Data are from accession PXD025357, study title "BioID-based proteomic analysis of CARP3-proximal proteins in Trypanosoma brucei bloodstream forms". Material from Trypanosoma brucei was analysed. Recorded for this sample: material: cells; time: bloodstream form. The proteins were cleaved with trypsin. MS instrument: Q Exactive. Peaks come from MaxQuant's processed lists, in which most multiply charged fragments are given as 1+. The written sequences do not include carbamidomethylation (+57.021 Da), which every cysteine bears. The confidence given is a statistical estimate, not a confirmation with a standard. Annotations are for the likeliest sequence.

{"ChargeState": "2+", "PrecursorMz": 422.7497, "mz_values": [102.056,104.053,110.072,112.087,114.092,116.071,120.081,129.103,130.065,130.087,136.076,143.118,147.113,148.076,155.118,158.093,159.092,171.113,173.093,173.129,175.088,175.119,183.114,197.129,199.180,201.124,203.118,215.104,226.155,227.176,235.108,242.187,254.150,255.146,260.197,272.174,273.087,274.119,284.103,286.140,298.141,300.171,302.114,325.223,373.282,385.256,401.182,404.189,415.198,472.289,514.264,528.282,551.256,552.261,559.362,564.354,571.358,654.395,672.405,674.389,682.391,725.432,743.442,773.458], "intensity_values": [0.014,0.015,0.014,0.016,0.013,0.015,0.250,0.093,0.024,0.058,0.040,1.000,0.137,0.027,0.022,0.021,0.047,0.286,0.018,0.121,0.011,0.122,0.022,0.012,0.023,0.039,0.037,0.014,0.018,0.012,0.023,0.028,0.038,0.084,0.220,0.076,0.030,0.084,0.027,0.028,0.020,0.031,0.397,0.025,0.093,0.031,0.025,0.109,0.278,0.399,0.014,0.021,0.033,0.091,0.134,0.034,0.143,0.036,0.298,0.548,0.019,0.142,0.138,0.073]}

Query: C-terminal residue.
The residue is lysine (K).

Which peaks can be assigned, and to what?
y1 +K (147.113) | y2 +L (260.197) | y3 +L (373.282) | y4 +W (559.362) | y5 +D (674.389) | y6 +V (773.458) | b2 +AV (171.113) | b3 +D (286.140) | y1-H2O (129.103) | y1-NH3 (130.087) | y2-H2O (242.187) | a2 (143.118) | internal LL-CO (199.180) | internal VD (215.104) | internal LL (227.176) | internal WL-CO (272.174) | internal DW-CO (274.119) | internal WL (300.171) | internal DW (302.114) | internal VDW (401.182) | internal DWL (415.198) | internal VDWL (514.264) | internal DWLL (528.282) | immonium W (159.092)

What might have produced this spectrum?
AVDWLLK
Confidence in the match: probable, 90%
Runners-up: AVDWILK, outside chance, 10%
Leucine and isoleucine cannot be told apart here.

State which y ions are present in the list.
y1, y2, y3, y4, y5 and y6.